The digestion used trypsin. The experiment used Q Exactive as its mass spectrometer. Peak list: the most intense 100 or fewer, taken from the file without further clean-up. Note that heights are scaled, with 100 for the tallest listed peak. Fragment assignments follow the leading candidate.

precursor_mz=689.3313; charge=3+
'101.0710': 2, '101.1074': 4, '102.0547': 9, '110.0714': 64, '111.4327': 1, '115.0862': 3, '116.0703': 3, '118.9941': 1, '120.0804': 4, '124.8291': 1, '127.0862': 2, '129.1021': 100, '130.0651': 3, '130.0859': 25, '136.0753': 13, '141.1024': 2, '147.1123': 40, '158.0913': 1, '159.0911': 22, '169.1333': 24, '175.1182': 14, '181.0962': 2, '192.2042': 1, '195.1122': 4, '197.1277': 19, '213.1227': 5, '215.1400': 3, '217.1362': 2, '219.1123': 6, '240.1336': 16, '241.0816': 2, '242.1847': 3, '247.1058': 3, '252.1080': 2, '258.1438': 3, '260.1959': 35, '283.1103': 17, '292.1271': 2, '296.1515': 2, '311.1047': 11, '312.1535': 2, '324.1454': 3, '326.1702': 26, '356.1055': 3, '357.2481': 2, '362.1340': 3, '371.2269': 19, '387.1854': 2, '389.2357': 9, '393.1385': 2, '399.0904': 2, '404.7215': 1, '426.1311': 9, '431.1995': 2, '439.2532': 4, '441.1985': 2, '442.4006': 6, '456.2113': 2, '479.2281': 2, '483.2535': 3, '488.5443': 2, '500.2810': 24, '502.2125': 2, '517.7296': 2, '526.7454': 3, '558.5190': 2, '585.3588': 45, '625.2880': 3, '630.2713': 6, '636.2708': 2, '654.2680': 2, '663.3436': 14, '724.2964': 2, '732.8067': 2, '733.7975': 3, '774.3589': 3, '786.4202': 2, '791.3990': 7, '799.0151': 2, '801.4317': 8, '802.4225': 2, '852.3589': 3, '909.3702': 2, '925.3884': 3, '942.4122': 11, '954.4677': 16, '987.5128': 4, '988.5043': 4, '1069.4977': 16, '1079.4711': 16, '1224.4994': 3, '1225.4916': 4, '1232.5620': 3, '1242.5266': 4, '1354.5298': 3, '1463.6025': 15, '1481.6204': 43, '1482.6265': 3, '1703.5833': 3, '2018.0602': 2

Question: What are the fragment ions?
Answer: 147.1123 -> y1 +K, 260.1959 -> y2 +L, 389.2357 -> y3 +E, 585.3588 -> y5 +PV, 801.4317 -> y7 +TD, 987.5128 -> y8 +W, 258.1438 -> b2 +KE, 387.1854 -> b3 +E, 502.2125 -> b4 +D, 630.2713 -> b6 +AG, 942.4122 -> b9 +PTN, 1079.4711 -> b10 +H, 1481.6204 -> b13 +WTD, 129.1021 -> y1-H2O, 130.0859 -> y1-NH3, 242.1847 -> y2-H2O, 371.2269 -> y3-H2O, 240.1336 -> b2-H2O, 925.3884 -> b9-NH3, 1463.6025 -> b13-H2O, 732.8067 -> b13-NH3^2+, 101.1074 -> a1, 169.1333 -> internal-PV-CO, 197.1277 -> internal-PV, 252.1080 -> internal-NH, 296.1515 -> internal-HW-CO, 312.1535 -> internal-DPV, 324.1454 -> internal-HW, 326.1702 -> internal-PVE, 439.2532 -> internal-PVEL, 441.1985 -> internal-DPVE, 102.0547 -> immonium E, 110.0714 -> immonium H, 159.0911 -> immonium W, 1482.6265 -> b13 isotope

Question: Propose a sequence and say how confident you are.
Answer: KEEDAGPTNHWTDPVELK 99%
Likely co-fragmented peptide: M(+15.99)YDYQYPVER (2+, m/z 690.30): 175.1182 -> y1, 311.1047 -> b2, 426.1311 -> b3, 500.2810 -> y4, 663.3436 -> y5, 791.3990 -> y6, 954.4677 -> y7, 1069.4977 -> y8